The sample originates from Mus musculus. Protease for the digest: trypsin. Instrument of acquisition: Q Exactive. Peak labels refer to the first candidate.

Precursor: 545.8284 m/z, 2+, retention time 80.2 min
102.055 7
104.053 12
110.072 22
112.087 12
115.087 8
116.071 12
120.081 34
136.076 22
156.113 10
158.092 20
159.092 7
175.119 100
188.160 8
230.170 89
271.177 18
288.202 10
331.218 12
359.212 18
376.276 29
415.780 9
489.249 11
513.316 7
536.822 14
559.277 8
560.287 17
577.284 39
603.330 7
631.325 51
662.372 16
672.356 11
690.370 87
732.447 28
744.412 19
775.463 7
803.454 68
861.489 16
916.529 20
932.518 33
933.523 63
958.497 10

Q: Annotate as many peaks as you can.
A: y1 +R = 175.12; y2 +L = 288.20; y6 = 732.45; b1 +[TMT6plex]-Q[Deamidated] = 359.21; b3 +MS = 577.28; b4 +L = 690.37; b5 +L = 803.45; b6 +L = 916.53; y1-NH3 = 158.09; y2-NH3 = 271.18; b3-H2O = 559.28; b4-H2O = 672.36; a1 = 331.22; a4 = 662.37; a5 = 775.46; parent-H2O++ = 536.82; imm(M) = 104.05; imm(R-NH3) = 112.09; whole tag = 230.17

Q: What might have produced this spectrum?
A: [TMT6plex]-Q[Deamidated]MSLLLR, 0.98

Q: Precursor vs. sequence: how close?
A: Theoretical m/z 545.8282; mass error +0.3 ppm.

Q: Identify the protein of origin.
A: ATP synthase F(1) complex subunit alpha, mitochondrial (Atp5f1a, Q03265), residues 323 to 329; it is shared, with other genes numbering 1.

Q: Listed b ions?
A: b1, b3, b4, b5 and b6.

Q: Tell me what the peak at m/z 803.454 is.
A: m/z 803.454: b5, the first 5 residues (QMSLL), charge 1+.